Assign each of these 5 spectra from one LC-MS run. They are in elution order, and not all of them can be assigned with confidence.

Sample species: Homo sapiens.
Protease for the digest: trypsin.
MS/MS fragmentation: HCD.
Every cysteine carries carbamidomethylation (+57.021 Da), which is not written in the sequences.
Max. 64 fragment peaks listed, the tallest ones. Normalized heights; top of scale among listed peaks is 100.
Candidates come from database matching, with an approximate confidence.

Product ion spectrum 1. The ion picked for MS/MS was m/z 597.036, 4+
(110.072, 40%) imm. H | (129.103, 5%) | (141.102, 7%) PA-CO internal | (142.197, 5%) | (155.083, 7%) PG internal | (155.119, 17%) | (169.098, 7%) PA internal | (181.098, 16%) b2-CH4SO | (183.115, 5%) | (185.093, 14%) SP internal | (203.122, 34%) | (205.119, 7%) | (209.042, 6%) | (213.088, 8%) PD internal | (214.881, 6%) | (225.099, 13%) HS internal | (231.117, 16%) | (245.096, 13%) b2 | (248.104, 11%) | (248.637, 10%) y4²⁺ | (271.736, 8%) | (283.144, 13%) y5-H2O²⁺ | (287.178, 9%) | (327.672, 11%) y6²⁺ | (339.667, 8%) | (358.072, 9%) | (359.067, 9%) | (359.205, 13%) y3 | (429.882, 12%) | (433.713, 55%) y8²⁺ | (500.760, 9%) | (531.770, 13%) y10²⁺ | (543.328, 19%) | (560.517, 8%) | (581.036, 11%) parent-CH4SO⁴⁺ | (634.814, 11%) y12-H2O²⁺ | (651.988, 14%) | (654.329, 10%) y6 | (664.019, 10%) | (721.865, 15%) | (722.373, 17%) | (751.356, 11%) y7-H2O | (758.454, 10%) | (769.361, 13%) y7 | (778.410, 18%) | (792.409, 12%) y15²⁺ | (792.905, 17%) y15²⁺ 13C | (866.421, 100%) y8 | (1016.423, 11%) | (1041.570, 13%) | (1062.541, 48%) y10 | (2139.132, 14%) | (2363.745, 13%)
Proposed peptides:
  M[+15.9949]PGMSPANPSLHSPVPDASHSPR - 0.80
  MPGM[+15.9949]SPANPSLHSPVPDASHSPR - 0.10
Same sequence; the site is what is uncertain.

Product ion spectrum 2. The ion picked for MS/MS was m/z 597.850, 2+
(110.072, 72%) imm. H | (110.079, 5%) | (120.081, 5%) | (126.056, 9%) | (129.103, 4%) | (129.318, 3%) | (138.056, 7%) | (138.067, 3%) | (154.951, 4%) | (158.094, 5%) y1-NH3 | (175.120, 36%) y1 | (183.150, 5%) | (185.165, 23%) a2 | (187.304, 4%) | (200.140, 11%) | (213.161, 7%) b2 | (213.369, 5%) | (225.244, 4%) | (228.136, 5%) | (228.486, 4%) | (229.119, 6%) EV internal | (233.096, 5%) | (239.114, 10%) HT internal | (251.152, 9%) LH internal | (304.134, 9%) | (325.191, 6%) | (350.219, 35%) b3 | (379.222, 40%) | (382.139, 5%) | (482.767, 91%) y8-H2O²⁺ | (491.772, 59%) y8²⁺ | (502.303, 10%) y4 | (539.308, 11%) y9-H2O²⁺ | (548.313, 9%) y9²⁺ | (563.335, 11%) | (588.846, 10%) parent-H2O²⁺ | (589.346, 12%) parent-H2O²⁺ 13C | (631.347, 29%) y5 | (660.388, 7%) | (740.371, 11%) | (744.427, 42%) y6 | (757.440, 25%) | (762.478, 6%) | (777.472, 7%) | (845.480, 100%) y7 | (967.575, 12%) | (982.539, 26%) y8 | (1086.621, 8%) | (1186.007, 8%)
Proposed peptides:
  VLHTLEVLDR - 0.99
Molecular formula: C53H91N15O16; Share of listed intensity explained: 71%; Residues the ladder does not order: V7-D9

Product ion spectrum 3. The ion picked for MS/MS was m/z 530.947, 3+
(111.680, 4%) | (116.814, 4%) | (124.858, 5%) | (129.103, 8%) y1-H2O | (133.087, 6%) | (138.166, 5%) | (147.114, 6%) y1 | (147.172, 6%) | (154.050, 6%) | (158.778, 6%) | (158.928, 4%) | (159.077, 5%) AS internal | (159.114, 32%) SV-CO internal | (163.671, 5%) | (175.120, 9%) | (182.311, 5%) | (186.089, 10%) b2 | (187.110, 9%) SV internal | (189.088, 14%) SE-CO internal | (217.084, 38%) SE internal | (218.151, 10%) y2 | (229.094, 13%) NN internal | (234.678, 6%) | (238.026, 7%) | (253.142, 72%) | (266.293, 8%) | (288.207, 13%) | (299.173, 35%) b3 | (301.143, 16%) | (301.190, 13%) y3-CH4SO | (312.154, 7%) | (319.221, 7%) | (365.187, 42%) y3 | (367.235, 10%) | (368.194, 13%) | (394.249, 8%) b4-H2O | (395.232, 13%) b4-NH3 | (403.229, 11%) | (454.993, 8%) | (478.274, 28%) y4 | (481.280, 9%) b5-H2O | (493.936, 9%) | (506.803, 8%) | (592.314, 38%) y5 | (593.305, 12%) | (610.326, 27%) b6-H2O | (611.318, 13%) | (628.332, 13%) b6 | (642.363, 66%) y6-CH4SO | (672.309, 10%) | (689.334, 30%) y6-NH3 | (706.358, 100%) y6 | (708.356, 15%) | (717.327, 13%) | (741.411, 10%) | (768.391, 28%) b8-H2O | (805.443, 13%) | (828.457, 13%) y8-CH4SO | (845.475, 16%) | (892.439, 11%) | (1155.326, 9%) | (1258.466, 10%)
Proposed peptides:
  QGLLSEASVNNLM[+15.9949]AK - 0.99
Molecular formula: C66H115N19O24S; Share of listed intensity explained: 61%; Residues the ladder does not order: Q1-G2, L4-E6, A7-V9

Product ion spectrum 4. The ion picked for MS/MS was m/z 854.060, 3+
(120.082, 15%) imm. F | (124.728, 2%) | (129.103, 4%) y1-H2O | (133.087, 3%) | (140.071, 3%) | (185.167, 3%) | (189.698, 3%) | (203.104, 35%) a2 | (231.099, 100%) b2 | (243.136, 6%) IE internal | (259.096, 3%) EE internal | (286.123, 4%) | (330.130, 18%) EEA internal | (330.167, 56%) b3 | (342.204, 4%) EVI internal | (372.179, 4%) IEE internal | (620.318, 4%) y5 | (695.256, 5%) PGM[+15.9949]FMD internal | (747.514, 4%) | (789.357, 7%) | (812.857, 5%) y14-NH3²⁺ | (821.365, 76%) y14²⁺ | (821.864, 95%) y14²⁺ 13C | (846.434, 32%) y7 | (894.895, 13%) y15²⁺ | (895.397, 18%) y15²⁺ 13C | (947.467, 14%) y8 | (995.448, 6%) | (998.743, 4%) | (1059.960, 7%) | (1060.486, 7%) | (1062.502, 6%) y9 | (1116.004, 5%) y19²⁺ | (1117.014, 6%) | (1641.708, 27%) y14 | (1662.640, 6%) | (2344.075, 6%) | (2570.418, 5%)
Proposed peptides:
  TEVIEEAFPGM[+15.9949]FMDTPEDEKTK - 0.45
  TEVIEEAFPGMFM[+15.9949]DTPEDEKTK - 0.45
Same sequence; the site is what is uncertain.

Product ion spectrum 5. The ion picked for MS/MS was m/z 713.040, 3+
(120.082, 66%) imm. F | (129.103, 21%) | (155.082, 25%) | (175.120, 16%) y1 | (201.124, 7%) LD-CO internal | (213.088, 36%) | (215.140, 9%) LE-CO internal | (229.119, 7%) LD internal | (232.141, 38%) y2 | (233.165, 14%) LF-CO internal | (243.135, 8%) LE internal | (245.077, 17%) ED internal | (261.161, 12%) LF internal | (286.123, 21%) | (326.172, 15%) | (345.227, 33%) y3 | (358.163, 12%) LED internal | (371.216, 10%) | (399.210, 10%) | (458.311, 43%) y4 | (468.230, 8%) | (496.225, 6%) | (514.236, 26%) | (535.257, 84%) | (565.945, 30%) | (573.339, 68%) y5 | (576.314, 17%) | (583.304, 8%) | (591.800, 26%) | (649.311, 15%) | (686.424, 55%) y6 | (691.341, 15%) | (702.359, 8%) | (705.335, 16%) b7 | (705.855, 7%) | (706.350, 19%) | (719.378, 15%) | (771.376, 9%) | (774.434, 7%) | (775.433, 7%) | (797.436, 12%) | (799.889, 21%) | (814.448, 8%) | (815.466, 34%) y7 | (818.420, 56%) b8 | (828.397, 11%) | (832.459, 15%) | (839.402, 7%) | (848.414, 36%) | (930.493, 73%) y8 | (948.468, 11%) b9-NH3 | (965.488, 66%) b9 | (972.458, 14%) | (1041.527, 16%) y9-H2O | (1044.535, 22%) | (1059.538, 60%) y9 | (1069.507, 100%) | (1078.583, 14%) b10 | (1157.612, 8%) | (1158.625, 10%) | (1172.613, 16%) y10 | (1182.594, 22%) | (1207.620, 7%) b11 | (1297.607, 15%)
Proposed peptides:
  KFGNNSGLFLEDELDIIGR - 0.99
Molecular formula: C95H149N25O31; Share of listed intensity explained: 51%; Residues the ladder does not order: K1-G7